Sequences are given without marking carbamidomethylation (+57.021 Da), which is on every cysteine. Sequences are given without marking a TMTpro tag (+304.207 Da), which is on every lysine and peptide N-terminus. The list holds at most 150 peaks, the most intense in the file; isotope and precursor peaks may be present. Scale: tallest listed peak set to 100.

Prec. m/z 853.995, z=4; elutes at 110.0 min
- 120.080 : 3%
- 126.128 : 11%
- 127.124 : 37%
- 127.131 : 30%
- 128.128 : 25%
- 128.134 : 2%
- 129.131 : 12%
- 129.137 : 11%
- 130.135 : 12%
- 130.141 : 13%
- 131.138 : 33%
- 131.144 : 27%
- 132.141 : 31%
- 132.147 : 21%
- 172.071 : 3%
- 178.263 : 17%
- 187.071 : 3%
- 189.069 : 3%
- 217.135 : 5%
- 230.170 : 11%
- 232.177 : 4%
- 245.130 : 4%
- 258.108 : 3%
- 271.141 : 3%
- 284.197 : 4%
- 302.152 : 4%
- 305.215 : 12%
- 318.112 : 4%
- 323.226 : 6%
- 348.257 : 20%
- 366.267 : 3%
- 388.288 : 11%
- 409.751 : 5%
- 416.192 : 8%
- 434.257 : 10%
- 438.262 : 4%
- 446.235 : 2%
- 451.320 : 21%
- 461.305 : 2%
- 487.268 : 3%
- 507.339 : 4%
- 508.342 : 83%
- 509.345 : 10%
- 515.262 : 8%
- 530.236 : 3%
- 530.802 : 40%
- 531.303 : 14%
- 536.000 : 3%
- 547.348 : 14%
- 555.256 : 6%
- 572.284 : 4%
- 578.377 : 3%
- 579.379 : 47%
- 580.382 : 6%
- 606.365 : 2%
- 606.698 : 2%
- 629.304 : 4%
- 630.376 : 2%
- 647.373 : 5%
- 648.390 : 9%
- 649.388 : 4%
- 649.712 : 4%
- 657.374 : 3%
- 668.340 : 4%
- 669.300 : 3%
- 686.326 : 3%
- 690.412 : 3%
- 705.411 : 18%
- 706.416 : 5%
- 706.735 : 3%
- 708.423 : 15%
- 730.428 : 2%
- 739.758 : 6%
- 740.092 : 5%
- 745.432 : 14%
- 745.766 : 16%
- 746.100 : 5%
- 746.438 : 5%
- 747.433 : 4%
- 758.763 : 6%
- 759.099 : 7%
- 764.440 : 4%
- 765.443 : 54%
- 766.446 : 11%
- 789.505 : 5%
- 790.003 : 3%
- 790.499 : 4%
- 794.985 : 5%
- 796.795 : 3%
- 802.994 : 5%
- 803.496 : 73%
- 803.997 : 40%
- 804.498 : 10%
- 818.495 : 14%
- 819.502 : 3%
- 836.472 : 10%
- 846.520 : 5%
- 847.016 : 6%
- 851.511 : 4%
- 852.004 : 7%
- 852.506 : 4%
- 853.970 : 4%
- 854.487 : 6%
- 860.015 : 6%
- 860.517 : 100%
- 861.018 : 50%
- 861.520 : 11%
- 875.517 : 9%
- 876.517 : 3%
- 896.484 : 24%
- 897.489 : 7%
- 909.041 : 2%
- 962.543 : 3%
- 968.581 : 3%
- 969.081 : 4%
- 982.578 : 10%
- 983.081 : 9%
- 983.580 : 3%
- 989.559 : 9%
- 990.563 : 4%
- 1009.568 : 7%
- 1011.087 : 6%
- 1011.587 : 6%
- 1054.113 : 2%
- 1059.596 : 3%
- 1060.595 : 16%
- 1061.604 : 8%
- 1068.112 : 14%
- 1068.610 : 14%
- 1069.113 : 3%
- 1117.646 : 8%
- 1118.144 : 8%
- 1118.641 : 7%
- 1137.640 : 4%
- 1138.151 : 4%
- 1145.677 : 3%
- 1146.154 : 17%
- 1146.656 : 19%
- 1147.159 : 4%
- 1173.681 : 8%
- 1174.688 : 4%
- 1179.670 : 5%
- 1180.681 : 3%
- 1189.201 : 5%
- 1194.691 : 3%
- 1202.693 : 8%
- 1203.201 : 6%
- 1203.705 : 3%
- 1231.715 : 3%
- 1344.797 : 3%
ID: ELTGLGNALKNPFGNVGLLMGEAGK, 0.99
Chemical formula: C134[13C]21H257N33[15N]6O43S | Bond coverage: 23 of 24 | Protein: Very long-chain specific acyl-CoA dehydrogenase, mitochondrial (Acadvl, P50544) | Protein positions: 484-508 | Measured neutral mass: 3411.951 Da
Fragment matches: 451.320: y1; 508.342: y2; 579.379: y3; 708.423: y4; 765.443: y5; 896.484: y6; 1009.568: y7; 1179.670: y9; 434.257: b1; 648.390: b3; 705.411: b4; 818.495: b5; 875.517: b6; 989.559: b7; 1060.595: b8; 1173.681: b9; 803.496: b10++; 860.517: b11++; 909.041: b12++; 982.578: b13++; 1011.087: b14++; 1068.112: b15++; 1117.646: b16++; 1146.154: b17++; 1202.693: b18++; 690.412: y4-H2O; 630.376: b3-H2O; 794.985: b10-NH3++; 851.511: b11-H2O++; 852.004: b11-NH3++; 1059.596: b15-NH3++; 1137.640: b17-NH3++; 790.499: a5; 172.071: internal-GN; 187.071: internal-GE; 189.069: internal-MG; 217.135: internal-PF-CO; 245.130: internal-PF; 258.108: internal-GEA; 271.141: internal-GNV; 284.197: internal-GLL; 302.152: internal-PFG; 318.112: internal-MGE; 416.192: internal-NPFG; 515.262: internal-PFGNV; 572.284: internal-PFGNVG; 120.080: imm. F; 305.215: whole tag; 126.128: reporter ion; 127.124: reporter ion; 127.131: reporter ion; 128.128: reporter ion; 128.134: reporter ion; 129.131: reporter ion; 129.137: reporter ion; 130.135: reporter ion; 130.141: reporter ion; 131.138: reporter ion; 131.144: reporter ion; 132.141: reporter ion; 132.147: reporter ion; 509.345: y2 13C; 580.382: y3 13C; 649.388: b3 13C; 706.416: b4 13C; 766.446: y5 13C; 803.997: b10++ 13C; 804.498: b10++ 13C2; 819.502: b5 13C; 852.506: b11-NH3++ 13C; 861.018: b11++ 13C; 861.520: b11++ 13C2; 876.517: b6 13C; 897.489: y6 13C; 983.081: b13++ 13C; 983.580: b13++ 13C2; 990.563: b7 13C; 1011.587: b14++ 13C; 1061.604: b8 13C; 1068.610: b15++ 13C; 1069.113: b15++ 13C2; 1118.144: b16++ 13C; 1118.641: b16++ 13C2; 1138.151: b17-NH3++ 13C; 1146.656: b17++ 13C; 1147.159: b17++ 13C2; 1174.688: b9 13C; 1180.681: y9 13C; 1203.201: b18++ 13C; 1203.705: b18++ 13C2

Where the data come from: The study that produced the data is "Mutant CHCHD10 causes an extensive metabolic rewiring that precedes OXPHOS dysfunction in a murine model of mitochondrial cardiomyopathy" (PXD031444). The sample is from Mus musculus. Recorded for this sample: material: heart. The digesting enzyme was trypsin. Acquisition: HCD on Orbitrap Fusion Lumos.